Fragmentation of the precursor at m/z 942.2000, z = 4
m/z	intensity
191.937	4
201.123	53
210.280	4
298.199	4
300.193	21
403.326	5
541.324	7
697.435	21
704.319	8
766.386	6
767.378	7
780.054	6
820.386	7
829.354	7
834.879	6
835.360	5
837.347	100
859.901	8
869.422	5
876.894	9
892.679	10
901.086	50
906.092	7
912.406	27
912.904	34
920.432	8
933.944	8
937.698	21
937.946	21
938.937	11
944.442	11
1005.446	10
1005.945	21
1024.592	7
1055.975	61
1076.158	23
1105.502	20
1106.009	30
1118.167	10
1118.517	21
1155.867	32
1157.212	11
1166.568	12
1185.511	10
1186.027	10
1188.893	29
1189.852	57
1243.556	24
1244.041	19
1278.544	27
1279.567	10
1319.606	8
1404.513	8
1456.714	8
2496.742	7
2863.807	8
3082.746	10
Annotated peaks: 766.386 = y6 | 876.894 = y13(2+) | 912.406 = y14(2+) +A | 1005.446 = y15(2+) +W | 1055.975 = y16(2+) +T | 704.319 = y16(3+) | 1105.502 = y17(2+) +V | 1185.511 = y18(2+) +C[Carbamidomethyl] | 1278.544 = y20(2+) +AD | 1118.167 = y26(3+) | 1155.867 = y27(3+) +L | 1188.893 = y28(3+) +V | 201.123 = b2 +SL | 300.193 = b3 +V | 697.435 = b6 +LQR | 937.698 = precursor-17(4+) | 912.904 = y14(2+) isotope | 937.946 = precursor-17(4+) isotope | 1005.945 = y15(2+) isotope | 1106.009 = y17(2+) isotope
Suggested sequence: SLVLQRPQTWADC[Carbamidomethyl]VTWAC[Carbamidomethyl]HHWHTQYSNNIR via the M+1 peak
Estimated confidence: 45%
Competing matches: SLVLQRPQ[Deamidated]TWADC[Carbamidomethyl]VTWAC[Carbamidomethyl]HHWHTQYSNNIR 40%; anything else 15%
Precursor neutral mass: 3764.771 Da (M+1 peak)

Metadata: Species of origin: Homo sapiens. Sample details: strain: U87 glioma cell line; genotype: EGFRvIII mutant; extract: phosphotyrosine immunoprecipitation. The digestion used trypsin. The technique used to fragment the peptides was HCD.